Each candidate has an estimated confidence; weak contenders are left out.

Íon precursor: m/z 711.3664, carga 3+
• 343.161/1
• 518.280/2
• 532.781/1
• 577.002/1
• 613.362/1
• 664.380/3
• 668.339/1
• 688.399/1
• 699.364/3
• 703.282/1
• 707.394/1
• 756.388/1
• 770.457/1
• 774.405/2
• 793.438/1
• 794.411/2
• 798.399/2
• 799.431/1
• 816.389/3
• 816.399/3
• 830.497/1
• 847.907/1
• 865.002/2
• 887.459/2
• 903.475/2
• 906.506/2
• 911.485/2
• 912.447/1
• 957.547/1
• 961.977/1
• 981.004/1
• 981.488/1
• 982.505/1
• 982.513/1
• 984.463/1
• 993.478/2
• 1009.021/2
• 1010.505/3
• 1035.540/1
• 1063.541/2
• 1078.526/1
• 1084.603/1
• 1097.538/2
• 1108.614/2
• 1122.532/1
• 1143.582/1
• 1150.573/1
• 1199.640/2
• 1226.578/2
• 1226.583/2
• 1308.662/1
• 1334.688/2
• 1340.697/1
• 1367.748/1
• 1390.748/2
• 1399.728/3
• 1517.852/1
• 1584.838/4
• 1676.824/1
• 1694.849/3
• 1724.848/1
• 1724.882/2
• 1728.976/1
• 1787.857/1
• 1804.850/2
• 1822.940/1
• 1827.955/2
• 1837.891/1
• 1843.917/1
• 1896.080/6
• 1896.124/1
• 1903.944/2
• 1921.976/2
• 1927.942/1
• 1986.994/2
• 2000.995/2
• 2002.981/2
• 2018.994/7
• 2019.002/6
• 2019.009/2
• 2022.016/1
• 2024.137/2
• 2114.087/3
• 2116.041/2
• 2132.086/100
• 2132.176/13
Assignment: LGGMARPDLADELEKQFNK, probability 90%
Modified residues: none
Elemental formula: C92H150N26O30S
Theoretical neutral mass: 2131.0732 Da
Precursor error: +2.0 ppm
Intensity explained: 51%
Taxon: Chryseobacterium nematophagum
Precursor neutral mass: 2131.077 Da
Order not fixed by the main ion series: G3-M4, A5-D8, L13-E14, K15-Q16, F17-N18
Matched peaks:
664.380	y5
906.506	y7
1035.540	y8
518.280	y8 2+
1150.573	y9
1334.688	y11
887.459	y15 2+
981.488	y17 2+
2018.994	y18
798.399	b8
911.485	b9
982.513	b10
1097.538	b11
1226.583	b12
1724.848	b16
993.478	b18 2+
2000.995	y18-H2O
2132.086	prec

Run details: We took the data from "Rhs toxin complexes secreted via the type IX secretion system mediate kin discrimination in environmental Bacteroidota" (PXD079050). Species: Chryseobacterium nematophagum. Experimental condition: material: culture supernatant (secreted proteins); genotype: wild type; time: overnight culture; extract: TCA precipitation. Proteolysis was carried out with trypsin. Measured on timsTOF HT.